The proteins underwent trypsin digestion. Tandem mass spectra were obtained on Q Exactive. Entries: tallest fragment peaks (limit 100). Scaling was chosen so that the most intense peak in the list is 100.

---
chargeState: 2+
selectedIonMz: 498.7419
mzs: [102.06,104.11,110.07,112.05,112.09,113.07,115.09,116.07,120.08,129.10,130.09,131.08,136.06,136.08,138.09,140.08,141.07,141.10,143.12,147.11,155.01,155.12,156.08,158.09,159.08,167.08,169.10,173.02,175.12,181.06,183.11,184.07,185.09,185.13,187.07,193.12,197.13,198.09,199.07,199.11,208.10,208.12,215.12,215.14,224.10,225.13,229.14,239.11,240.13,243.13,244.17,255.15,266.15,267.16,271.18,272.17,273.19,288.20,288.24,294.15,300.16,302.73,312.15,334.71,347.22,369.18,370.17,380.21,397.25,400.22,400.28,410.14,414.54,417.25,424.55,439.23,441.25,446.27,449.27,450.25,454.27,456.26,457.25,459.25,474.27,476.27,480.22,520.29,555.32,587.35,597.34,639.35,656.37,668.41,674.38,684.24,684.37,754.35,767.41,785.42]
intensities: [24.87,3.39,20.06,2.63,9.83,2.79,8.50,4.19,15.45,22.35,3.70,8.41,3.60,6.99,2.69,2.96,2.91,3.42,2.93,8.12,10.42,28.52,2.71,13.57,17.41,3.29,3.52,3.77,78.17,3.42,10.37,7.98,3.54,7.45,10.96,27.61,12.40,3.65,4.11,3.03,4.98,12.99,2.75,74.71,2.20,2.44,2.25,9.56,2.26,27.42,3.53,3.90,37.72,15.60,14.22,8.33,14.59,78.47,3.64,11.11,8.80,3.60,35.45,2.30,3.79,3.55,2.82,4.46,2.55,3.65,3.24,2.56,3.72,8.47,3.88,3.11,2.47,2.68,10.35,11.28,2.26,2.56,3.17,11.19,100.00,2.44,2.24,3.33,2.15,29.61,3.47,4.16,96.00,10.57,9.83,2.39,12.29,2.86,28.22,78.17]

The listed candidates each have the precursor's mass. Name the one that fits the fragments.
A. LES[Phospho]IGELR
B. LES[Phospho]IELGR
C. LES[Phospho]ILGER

The peptide is LES[Phospho]IGELR (A). Ion matches (b and y): 8 for A, 6 for B and 6 for C.

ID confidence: secure
Marked peaks:
* 102.06 = Imm-E
* 112.09 = Imm-R-17
* 158.09 = y1-17
* 159.08 = GE-28 internal
* 175.12 = y1
* 187.07 = GE internal
* 215.14 = a2
* 225.13 = b2-18
* 243.13 = b2
* 271.18 = y2-17
* 288.20 = y2
* 300.16 = IGE internal
* 312.15 = b3-98
* 400.22 = y3-17
* 410.14 = b3
* 417.25 = y3
* 456.26 = y4-18
* 457.25 = y4-17
* 474.27 = y4
* 587.35 = y5
* 656.37 = y6-98
* 754.35 = y6
* 785.42 = y7-98